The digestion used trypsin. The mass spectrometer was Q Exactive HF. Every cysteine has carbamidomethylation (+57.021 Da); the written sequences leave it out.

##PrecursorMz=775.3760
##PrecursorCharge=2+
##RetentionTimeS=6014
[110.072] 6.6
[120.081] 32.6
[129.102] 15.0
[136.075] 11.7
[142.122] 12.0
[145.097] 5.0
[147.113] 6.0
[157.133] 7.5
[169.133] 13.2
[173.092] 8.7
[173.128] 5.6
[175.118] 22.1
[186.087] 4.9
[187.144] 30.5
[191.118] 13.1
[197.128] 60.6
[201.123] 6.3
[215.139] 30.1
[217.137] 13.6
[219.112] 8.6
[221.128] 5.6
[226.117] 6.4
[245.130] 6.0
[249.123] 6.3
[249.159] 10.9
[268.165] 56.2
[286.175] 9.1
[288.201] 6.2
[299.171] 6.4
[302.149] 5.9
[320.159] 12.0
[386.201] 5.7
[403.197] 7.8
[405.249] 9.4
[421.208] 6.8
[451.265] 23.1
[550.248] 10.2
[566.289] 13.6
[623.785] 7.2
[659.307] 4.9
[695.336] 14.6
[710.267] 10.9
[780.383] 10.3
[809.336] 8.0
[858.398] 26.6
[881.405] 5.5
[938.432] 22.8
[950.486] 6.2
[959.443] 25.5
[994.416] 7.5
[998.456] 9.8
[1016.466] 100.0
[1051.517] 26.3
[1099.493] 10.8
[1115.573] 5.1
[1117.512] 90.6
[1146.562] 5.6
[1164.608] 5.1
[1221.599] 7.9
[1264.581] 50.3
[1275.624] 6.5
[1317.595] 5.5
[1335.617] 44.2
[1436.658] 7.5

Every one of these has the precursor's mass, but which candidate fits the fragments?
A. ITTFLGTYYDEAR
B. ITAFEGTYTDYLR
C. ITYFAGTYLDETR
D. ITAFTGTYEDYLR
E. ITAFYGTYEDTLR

Option D. Compare the matched b and y ions: 4 for A, 11 for B, 4 for C, 15 for D and 8 for E.

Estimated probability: 90%
Matched peaks: y1+ (175.118); y2+ (288.201); y3+ (451.265); y4+ (566.289); y5+ (695.336); y6+ (858.398); y7+ (959.443); y8+ (1016.466); y9+ (1117.512); y10+ (1264.581); y11+ (1335.617); y12+ (1436.658); b2+ (215.139); b3+ (286.175); b10+ (1099.493); y8-H2O+ (998.456); y10-H2O++ (623.785); y11-H2O+ (1317.595); y11-H2O++ (659.307); b2-H2O+ (197.128); b3-H2O+ (268.165); a2+ (187.144); internal-TA-CO (145.097); internal-TA (173.092); internal-AF-CO (191.118); internal-AF (219.112); internal-FT-CO (221.128); internal-FT (249.123); internal-TAF-H2O (302.149); internal-TAF (320.159); internal-TAFT (421.208); Imm-F (120.081); Imm-Y (136.075)